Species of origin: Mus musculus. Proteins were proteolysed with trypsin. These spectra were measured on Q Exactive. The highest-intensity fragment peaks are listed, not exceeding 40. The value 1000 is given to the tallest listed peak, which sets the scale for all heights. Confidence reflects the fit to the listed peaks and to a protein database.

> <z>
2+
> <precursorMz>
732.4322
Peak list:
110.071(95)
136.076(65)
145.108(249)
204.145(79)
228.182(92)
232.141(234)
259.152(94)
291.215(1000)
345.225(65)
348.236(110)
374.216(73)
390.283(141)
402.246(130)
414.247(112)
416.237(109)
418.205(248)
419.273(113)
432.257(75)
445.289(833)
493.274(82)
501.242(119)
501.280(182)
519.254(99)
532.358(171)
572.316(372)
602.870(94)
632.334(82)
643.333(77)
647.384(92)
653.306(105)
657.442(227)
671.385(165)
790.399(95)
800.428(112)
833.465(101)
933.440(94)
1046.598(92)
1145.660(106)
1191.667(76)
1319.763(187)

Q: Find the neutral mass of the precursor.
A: Result 1462.850 Da; calc: (m/z − 1.00728) × 2.

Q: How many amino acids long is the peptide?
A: 10 residues in total.

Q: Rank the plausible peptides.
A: (+144.10)-DRPFFPGLVK(+144.10)
Estimated probability: 99%

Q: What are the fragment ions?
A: 145.108 is cleaved tag, 232.141 is a1, 291.215 is y1, 390.283 is y2, 416.237 is b2, 602.870 is y9(2+), 643.333 is b4-NH3, 657.442 is y5, 790.399 is b5-NH3

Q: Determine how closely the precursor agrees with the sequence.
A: A theoretical m/z of 732.4343 puts the error at -2.8 ppm.